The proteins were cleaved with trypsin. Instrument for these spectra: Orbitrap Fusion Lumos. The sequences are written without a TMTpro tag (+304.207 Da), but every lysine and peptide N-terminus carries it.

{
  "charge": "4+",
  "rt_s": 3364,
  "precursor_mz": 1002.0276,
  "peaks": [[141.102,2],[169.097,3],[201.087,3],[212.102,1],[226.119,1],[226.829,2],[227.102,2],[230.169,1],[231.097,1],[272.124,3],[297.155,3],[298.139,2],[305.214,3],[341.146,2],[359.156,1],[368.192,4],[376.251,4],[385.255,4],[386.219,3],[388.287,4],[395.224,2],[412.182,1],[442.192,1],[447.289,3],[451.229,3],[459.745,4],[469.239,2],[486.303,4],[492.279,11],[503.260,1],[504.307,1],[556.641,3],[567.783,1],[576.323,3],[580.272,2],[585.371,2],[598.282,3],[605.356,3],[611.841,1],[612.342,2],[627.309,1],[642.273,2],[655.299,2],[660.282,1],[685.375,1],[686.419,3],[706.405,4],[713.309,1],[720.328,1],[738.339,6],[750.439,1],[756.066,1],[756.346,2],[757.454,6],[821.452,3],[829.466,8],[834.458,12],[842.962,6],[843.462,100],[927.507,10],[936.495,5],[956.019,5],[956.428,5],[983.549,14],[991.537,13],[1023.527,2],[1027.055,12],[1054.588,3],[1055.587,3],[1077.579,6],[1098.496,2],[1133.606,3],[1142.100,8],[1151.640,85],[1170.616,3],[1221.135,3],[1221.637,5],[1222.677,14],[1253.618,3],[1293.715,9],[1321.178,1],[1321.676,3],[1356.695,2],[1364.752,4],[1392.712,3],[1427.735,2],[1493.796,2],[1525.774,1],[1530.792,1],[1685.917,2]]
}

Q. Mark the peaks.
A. 385.255 [y3], 486.303 [y4], 585.371 [y5], 686.419 [y6], 757.454 [y7], 983.549 [y9], 492.279 [y9^2], 1054.588 [y10], 1151.640 [y11], 576.323 [y11^2], 1222.677 [y12], 611.841 [y12^2], 1293.715 [y13], 1364.752 [y14], 1493.796 [y15], 376.251 [b1], 447.289 [b2], 504.307 [b3], 605.356 [b4], 706.405 [b5], 936.495 [b7], 1023.527 [b8], 1253.618 [b10], 1685.917 [b11], 843.462 [b11^2], 927.507 [b13^2], 956.019 [b14^2], 991.537 [b15^2], 1027.055 [b16^2], 1077.579 [b17^2], 1142.100 [b18^2], 1170.616 [b19^2], 1221.135 [b20^2], 1321.178 [b22^2], 1356.695 [b23^2], 1427.735 [b25^2], 834.458 [b11-18^2], 141.102 [int. PA-28], 169.097 [int. PA], 201.087 [int. AE], 226.119 [int. PAG], 227.102 [int. PE], 231.097 [int. TE], 272.124 [int. AEA], 297.155 [int. PAGA], 298.139 [int. APE], 359.156 [int. ATEG], 368.192 [int. PAGAA], 469.239 [int. PAGAAT], 305.214 [tag ion], 612.342 [y12^2 M+1], 1055.587 [y10 M+1], 1221.637 [b20^2 M+1], 1321.676 [b22^2 M+1]

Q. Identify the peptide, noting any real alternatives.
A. AAGTTTESETKPAGAATEGTAEAAAPAPEATVTPIR
Match probability: 99%

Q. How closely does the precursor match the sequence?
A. m/z (calc) = 1002.0282; error = -0.6 ppm.